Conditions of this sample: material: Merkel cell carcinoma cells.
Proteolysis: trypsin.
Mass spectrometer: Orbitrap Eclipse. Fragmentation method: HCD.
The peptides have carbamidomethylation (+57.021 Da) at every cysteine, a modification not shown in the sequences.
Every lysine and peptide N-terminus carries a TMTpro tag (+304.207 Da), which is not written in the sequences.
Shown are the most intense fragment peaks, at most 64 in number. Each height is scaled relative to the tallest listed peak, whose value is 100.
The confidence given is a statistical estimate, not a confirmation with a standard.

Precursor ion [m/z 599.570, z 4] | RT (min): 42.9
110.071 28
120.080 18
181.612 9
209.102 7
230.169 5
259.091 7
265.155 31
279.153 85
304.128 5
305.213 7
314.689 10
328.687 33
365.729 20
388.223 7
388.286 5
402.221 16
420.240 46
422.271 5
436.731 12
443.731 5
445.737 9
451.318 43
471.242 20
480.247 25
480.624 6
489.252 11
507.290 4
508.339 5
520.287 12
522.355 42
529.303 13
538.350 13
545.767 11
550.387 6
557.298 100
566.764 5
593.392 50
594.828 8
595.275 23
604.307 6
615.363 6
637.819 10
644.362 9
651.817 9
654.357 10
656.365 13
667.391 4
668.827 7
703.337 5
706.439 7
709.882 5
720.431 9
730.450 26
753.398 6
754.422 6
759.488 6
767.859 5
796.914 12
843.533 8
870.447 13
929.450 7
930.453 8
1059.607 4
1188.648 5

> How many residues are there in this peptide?
A total of 16 residues.

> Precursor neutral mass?
Computed: 2394.251 Da. Method: (m/z − 1.00728) × 4.

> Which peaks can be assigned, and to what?
451.318: y1+ +K, 522.355: y2+ +A, 593.392: y3+ +A, 730.450: y4+ +H, 365.729: y4++, 843.533: y5+ +L, 422.271: y5++, 1059.607: y7+ +SE, 1188.648: y8+ +E, 594.828: y8++, 644.362: y9++ +V, 709.882: y10++ +M, 753.398: y11++ +S, 796.914: y12++ +S, 870.447: y13++ +F, 420.240: b1+ +D, 557.298: b2+ +H, 279.153: b2++, 656.365: b3+ +V, 328.687: b3++, 402.221: b4++ +F, 445.737: b5++ +S, 489.252: b6++ +S, 604.307: b8++ +MV, 668.827: b9++ +E, 436.731: b5-H2O++, 480.247: b6-H2O++, 545.767: b7-H2O++, 703.337: b10-H2O++, 767.859: b11-H2O++, 529.303: a2+, 209.102: int(HA), 110.071: immonium H, 120.080: immonium F, 305.213: cleaved tag

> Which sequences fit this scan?
DHVFSSMVESELHAAK
ID confidence: 99%

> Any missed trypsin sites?
Missed sites: 0.

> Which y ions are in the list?
y1, y2, y3, y4, y5, y7, y8, y9, y10, y11, y12 and y13.

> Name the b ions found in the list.
b1, b2, b3, b4, b5, b6, b8 and b9.

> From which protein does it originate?
Activating signal cointegrator 1 complex subunit 3 (ASCC3, Q8N3C0), residues 2007 to 2022.